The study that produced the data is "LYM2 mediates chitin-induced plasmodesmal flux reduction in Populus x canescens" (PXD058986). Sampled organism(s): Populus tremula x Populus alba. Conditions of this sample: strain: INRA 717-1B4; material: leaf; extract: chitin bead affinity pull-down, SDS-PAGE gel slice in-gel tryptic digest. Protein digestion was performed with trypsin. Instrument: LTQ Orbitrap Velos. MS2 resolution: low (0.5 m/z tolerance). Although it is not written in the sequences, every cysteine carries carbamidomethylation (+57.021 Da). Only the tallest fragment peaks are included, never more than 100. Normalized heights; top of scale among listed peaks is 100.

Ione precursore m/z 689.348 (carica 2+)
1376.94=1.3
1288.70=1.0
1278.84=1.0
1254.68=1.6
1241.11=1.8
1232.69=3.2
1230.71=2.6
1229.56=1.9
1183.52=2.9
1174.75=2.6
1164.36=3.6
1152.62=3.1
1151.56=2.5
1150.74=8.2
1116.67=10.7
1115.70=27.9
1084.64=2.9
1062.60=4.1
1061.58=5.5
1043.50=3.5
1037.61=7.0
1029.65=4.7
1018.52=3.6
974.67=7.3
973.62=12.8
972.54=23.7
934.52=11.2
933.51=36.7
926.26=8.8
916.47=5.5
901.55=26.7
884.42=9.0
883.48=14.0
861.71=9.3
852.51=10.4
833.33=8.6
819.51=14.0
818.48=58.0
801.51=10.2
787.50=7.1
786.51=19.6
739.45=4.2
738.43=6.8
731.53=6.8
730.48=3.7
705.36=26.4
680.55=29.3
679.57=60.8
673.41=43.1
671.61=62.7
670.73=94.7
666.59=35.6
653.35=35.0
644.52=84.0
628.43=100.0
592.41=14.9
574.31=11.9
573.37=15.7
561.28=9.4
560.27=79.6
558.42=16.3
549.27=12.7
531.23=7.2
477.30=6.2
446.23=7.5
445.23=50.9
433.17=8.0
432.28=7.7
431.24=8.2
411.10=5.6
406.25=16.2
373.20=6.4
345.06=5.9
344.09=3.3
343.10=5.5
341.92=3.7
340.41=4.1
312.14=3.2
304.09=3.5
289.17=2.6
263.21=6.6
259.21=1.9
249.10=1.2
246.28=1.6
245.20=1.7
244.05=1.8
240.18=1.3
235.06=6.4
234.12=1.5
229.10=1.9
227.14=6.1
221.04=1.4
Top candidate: VYE[Methyl]ADLLDPNSK
Chance of being right: 90%
Elemental formula: C61H96N14O22
Calculated mass: 1376.6824 Da
Residues whose order the peaks leave open: V1-Y2, P9-K12
Labelled peaks:
263.21 b_2
406.25 b_3
445.23 y_4
446.23 y_4 iso1
477.30 b_4
558.42 y_10²⁺
560.27 y_5
561.28 y_5 iso1
592.41 b_5
673.41 y_6
705.36 b_6
786.51 y_7
787.50 y_7 iso1
818.48 b_7
819.51 b_7 iso1
883.48 y_8-H2O
884.42 y_8-H2O iso1
901.55 y_8
916.47 b_8-NH3
933.51 b_8
934.52 b_8 iso1
972.54 y_9
973.62 y_9 iso1
1115.70 y_10
1116.67 y_10 iso1